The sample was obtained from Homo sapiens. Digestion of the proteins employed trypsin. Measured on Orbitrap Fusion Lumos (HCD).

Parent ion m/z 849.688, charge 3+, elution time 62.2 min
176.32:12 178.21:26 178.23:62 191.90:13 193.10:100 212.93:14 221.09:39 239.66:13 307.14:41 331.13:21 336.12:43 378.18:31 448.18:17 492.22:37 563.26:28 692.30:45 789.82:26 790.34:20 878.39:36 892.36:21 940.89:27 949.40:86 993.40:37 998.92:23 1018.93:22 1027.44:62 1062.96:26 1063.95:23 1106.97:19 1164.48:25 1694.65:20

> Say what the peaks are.
307.14 y2, 378.18 y3, 492.22 y4, 563.26 y5, 692.30 y6, 878.39 y7, 993.40 y8, 789.82 y13++, 949.40 y16++, 998.92 y17++, 1027.44 y18++, 1062.96 y19++, 221.09 b2, 336.12 b3, 940.89 y16-NH3++, 1018.93 y18-NH3++, 193.10 a2, 331.13 int. DSAG

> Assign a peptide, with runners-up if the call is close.
GYDSAGVGFDGGNDK[GG]DWEANAC[Carbamidomethyl]K
P(correct): 0.99

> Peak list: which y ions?
y2, y3, y4, y5, y6, y7, y8, y13, y16, y17, y18 and y19.

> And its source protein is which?
Glutamine--fructose-6-phosphate aminotransferase [isomerizing] 1 (GFPT1, Q06210), residues 34 to 56.

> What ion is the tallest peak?
What appears at m/z 193.10 is a2, namely the first 2 residues (GY), charge 1+, minus CO.

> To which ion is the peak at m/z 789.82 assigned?
The ion at m/z 789.82 is y13++, corresponding to the last 13 residues (GGNDKDWEANACK), charge 2+.